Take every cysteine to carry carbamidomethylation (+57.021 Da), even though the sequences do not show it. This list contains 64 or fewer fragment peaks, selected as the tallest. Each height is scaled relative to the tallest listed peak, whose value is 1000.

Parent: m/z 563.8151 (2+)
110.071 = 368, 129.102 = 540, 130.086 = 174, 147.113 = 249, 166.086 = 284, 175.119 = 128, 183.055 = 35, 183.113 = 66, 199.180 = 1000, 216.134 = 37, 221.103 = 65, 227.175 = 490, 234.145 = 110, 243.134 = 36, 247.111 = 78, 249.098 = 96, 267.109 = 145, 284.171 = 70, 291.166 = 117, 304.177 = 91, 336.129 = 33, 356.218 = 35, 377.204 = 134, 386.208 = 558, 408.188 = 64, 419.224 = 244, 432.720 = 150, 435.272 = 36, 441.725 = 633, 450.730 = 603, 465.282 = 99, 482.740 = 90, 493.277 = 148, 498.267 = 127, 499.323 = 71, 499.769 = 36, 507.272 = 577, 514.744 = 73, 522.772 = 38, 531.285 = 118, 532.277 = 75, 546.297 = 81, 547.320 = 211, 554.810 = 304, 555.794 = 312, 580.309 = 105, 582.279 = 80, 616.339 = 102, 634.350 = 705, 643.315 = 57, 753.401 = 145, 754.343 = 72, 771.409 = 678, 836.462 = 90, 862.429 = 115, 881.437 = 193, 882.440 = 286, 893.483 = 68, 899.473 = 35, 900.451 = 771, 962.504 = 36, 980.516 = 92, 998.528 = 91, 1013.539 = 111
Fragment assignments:
a2: 199.18
y9: 900.45
y7: 634.35
y8: 771.41
y9-H2O++: 441.73
y9++: 450.73
y10++: 507.27
y8++: 386.21
y1-H2O: 129.10
b2: 227.18
Imm-H: 110.07
precursor-H2O++: 554.81
y9-H2O: 882.44
y1: 147.11
y5: 419.22
y6: 547.32
y1-NH3: 130.09
b4: 493.28
internal EH: 267.11
y8-H2O: 753.40
y8-H2O++: 377.20
y10-H2O++: 498.27
y3: 291.17
y10: 1013.54
y2: 234.15
b5: 580.31
y7-H2O: 616.34
a4: 465.28
internal EH-H2O: 249.10
b10: 980.52
b8: 836.46
b9: 893.48
y2-H2O: 216.13
b10-H2O: 962.50
internal LE: 243.13
b3: 356.22
Leading candidate: LLEHSKGAGSK, high, 99%
Mods: none | Calculated mass: 1125.6142 Da | Matched intensity: 80% | Cleavages seen: 9 of 10 | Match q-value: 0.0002 | Taxon: Homo sapiens | Neutral mass: 1125.616 Da

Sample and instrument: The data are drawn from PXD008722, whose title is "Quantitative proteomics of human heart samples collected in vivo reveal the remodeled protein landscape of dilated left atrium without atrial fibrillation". Sampled organism(s): Homo sapiens. Conditions of this sample: material: right atrium biopsy; clinical group: mitral valve regurgitation; fraction: 1. Protein cleavage by trypsin. Instrument: Q Exactive (fragmentation by HCD).